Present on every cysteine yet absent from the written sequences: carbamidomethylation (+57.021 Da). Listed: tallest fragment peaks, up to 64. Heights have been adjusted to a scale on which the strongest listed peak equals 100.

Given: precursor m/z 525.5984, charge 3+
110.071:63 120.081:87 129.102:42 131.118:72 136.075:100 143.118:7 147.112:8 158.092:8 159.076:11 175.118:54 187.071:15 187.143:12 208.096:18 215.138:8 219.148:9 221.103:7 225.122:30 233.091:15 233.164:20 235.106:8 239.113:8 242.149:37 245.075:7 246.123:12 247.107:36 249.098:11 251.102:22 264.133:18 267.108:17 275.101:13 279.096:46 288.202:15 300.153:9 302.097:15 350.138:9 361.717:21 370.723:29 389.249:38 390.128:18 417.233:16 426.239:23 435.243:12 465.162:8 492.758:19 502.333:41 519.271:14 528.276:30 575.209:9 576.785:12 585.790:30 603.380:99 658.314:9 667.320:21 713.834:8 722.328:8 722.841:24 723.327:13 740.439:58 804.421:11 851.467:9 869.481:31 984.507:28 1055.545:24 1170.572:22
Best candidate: IQYDADEHTLTIR
Confidence in the match: near certain, 99%
Modifications: none | Formula: C68H107N19O24 | Precursor error: -0.2 ppm | Backbone bonds with an ion: 11 of 12 | Protein match: Heat shock protein 90 (PTTT1_LOCUS36965, A0A8J9SS28) | Protein positions: 72-84 | Measured neutral mass: 1573.773 Da | Order not shown by the fragments: I1-Q2
Peaks accounted for:
110.071 63 imm(H)
120.081 87 unassigned
129.102 42 unassigned
131.118 72 unassigned
136.075 100 imm(Y)
143.118 7 unassigned
147.112 8 unassigned
158.092 8 y1-NH3
159.076 11 internal DA-CO
175.118 54 y1
187.071 15 internal DA
187.143 12 internal TL-CO
208.096 18 unassigned
215.138 8 internal TL
219.148 9 unassigned
221.103 7 internal HT-H2O
225.122 30 b2-NH3
233.091 15 unassigned
233.164 20 unassigned
235.106 8 unassigned
239.113 8 internal HT
242.149 37 b2
245.075 7 internal DE
246.123 12 unassigned
247.107 36 unassigned
249.098 11 internal EH-H2O
251.102 22 internal YD-CO
264.133 18 unassigned
267.108 17 internal EH
275.101 13 unassigned
279.096 46 internal YD
288.202 15 y2
300.153 9 unassigned
302.097 15 internal DAD
350.138 9 unassigned
361.717 21 y6-H2O^2+
370.723 29 y6^2+
389.249 38 y3
390.128 18 unassigned
417.233 16 unassigned
426.239 23 y7-H2O^2+
435.243 12 y7^2+
465.162 8 internal YDAD
492.758 19 y8^2+
502.333 41 y4
519.271 14 y9-H2O^2+
528.276 30 y9^2+
575.209 9 unassigned
576.785 12 y10-H2O^2+
585.790 30 y10^2+
603.380 99 y5
658.314 9 y11-H2O^2+
667.320 21 y11^2+
713.834 8 unassigned
722.328 8 unassigned
722.841 24 y12-NH3^2+
723.327 13 unassigned
740.439 58 y6
804.421 11 unassigned
851.467 9 y7-H2O
869.481 31 y7
984.507 28 y8
1055.545 24 y9
1170.572 22 y10

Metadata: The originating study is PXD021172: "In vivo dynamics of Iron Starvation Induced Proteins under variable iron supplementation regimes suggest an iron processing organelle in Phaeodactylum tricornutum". The sample originates from Phaeodactylum tricornutum. Sample conditions: material: cells. Proteins were subjected to digestion with trypsin. What were the spectra measured on? Q Exactive Plus.